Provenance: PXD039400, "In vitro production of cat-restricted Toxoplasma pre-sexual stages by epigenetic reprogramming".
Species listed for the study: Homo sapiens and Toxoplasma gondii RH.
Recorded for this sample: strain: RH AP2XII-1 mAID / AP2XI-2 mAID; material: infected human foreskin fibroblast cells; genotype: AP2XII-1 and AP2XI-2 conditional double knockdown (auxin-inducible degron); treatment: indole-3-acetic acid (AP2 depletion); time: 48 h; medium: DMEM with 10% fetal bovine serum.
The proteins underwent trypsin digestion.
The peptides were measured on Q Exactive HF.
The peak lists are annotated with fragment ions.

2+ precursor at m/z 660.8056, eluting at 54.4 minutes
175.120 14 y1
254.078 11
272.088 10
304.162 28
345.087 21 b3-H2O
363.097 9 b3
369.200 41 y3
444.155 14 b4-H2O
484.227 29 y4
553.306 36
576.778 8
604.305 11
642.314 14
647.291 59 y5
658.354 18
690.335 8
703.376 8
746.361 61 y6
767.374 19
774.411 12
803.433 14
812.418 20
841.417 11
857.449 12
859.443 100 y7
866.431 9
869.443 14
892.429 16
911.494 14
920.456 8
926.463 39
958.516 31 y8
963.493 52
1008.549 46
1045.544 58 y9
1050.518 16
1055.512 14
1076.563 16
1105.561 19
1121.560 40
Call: DC[Carbamidomethyl]SVLVYN[Deamidated]GHR (99%)
Precursor error: +2.9 ppm
Intensity explained: 44%
Protein's organism: Toxoplasma gondii
Precursor neutral mass: 1319.597 Da